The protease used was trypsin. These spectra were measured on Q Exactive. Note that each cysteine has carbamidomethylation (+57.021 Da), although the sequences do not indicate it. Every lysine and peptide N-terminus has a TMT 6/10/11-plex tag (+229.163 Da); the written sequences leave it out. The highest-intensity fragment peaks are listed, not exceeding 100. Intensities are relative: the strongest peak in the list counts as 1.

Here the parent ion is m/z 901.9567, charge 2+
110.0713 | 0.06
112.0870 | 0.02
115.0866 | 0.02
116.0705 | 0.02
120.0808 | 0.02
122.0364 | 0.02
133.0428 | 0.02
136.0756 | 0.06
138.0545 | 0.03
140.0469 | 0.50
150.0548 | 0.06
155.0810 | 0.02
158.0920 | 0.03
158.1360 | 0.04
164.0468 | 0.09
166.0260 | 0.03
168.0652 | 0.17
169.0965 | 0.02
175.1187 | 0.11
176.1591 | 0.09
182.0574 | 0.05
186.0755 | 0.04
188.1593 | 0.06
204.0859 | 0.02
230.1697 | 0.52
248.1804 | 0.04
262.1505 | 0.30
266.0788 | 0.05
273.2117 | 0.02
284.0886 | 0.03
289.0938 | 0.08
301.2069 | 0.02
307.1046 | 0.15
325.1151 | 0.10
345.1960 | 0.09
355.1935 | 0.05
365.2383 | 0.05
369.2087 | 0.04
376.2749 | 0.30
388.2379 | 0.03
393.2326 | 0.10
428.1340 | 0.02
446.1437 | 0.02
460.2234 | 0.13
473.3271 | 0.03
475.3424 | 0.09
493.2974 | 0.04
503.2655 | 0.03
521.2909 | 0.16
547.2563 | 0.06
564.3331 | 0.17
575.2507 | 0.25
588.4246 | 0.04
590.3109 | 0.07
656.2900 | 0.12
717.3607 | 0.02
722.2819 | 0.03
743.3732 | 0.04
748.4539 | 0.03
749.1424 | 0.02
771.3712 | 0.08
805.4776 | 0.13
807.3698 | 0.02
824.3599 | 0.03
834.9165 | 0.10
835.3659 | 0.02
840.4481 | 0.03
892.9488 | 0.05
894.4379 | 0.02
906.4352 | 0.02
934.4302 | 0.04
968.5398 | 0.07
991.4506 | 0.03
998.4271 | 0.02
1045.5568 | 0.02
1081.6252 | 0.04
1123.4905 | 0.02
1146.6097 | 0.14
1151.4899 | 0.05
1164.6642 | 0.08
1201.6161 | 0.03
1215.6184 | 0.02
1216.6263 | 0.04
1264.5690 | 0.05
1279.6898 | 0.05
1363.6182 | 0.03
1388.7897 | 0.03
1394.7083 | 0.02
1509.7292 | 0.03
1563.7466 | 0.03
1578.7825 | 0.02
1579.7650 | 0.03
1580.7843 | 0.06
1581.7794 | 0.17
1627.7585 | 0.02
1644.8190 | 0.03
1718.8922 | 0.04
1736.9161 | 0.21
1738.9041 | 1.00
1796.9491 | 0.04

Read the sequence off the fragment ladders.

With a charge of 2+, the precursor at m/z 901.9567 amounts to 1801.899 Da as a neutral molecule.

y ladder (C-terminus first), start = water + proton (19.018):
y1 376.2749: +357.2571 = K(+229.16)
y2 475.3424: +99.0675 = V
y3 588.4246: +113.0822 = L/I
y4 748.4539: +160.0293 = C(+57.02)
y5 805.4776: +57.0237 = G
y6 968.5398: +163.0622 = Y
y7 1081.6252: +113.0854 = L/I
The last y ion falls 721.28 short of MH+, which corresponds to a gap, not read here

b ladder, starting at 1.007 for a proton, read from the N-terminus:
b1 345.1960: +344.1887 = D with the terminal +229.16
b2 460.2234: +115.0274 = D
b3 575.2507: +115.0273 = D
b4 722.2819: +147.0312 = M(+15.99)
b5 835.3659: +113.0840 = L/I
b6 998.4271: +163.0612 = Y

The match is DDDM[+15.9949]LYGCIVK (calculated mass 1801.900 Da). The ladders do not distinguish L from I.

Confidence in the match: near certain
Peaks accounted for: 230.1697 whole tag | 376.2749 y1 | 575.2507 b3 | 805.4776 y5 | 460.2234 b2 | 345.1960 b1 | 475.3424 y2 | 771.3712 b5-64 | 1164.6642 y8-64 | 968.5398 y6 | 136.0756 immonium Y | 547.2563 a3 | 1264.5690 b9-64 | 1279.6898 y9-64 | 1151.4899 b8-64 | 892.9488 p-18^2+ | 934.4302 b6-64 | 588.4246 y3 | 1081.6252 y7 | 991.4506 b7-64 | 748.4539 y4 | 722.2819 b4 | 133.0428 immonium C(cam) | 998.4271 b6 | 1394.7083 y10-64 | 835.3659 b5 | 807.3698 a5